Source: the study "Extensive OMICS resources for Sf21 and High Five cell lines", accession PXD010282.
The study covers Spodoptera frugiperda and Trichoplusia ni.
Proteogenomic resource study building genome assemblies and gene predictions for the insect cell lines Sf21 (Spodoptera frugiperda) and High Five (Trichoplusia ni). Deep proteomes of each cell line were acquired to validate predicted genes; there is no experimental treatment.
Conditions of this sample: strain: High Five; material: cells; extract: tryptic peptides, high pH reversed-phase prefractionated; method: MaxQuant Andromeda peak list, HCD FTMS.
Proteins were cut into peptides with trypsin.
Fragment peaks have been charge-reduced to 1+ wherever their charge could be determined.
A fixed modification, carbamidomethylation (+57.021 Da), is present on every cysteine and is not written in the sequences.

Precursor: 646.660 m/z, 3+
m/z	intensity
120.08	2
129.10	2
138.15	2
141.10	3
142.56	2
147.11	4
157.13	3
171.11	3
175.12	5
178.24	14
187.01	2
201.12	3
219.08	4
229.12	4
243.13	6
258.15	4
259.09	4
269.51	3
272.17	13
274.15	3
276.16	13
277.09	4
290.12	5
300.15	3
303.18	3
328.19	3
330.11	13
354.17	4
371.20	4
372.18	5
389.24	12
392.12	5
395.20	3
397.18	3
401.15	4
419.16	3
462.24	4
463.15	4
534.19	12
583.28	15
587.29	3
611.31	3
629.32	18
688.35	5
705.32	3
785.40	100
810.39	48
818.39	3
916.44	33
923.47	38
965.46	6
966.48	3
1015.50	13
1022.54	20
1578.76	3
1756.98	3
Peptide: GGRPNEQALVMPTWEPR 99%
Modified residues: none | Formula: C84H132N26O25S | Monoisotopic mass: 1936.9578 Da | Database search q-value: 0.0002 | Source protein: Protein FAM98A (LOC113505056, A0A7E5WRW4) | Residues: 306-322
Peak assignments: 175.12 = y_1+ | 272.17 = y_2+ | 397.18 = b_8-NH3++ | 462.24 = b_9++ | 587.29 = y_4+ | 688.35 = y_5+ | 785.40 = y_6+ | 810.39 = b_8+ | 916.44 = y_7+ | 923.47 = b_9+ | 1015.50 = y_8+ | 1022.54 = b_10+